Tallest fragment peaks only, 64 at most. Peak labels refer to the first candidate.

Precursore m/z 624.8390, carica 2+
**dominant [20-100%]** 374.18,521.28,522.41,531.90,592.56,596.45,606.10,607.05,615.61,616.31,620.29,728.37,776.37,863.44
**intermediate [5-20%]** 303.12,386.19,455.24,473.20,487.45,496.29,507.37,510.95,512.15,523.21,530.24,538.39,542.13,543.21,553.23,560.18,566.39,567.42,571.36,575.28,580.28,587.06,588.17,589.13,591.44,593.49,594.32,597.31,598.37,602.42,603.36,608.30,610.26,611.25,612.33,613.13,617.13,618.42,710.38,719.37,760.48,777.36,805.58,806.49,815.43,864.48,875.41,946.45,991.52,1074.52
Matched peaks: y2 (303.12), y3 (374.18), b4 (386.19), b5-H2O (455.24), b5 (473.20), y9++ (496.29), b6-H2O (512.15), y4 (521.28), y4 isotope (522.41), b6 (530.24), y10++ (531.90), y11++ (575.28), b7-H2O (611.25), b7-NH3 (612.33), parent-H2O++ (615.61), y5 (620.29), b8-H2O (710.38), y6 (719.37), b8 (728.37), y7 (776.37), y7 isotope (777.36), y8 (863.44), y8 isotope (864.48), b9 (875.41), b10 (946.45), y9 (991.52), b11 (1074.52)
Assignment: VSAQSGVVFAQR, probability 99%
Modifications: none | Molecular formula: C54H89N17O17 | Monoisotopic mass: 1247.6622 Da | Precursor mass error: +1.0 ppm | Matched intensity: 58% | Cleavages seen: 11 of 11 | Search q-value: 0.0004 | Measured neutral mass: 1247.663 Da | Peptide ends: one end was not made by the enzyme

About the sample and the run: Recorded for this sample: run type: standard; material: synthetic tryptic peptide pool. Instrument used: Orbitrap Fusion ETD. Fragmentation used: CID. Expect fragment mass errors of up to 0.5 m/z. Sample: chemically synthesised peptides.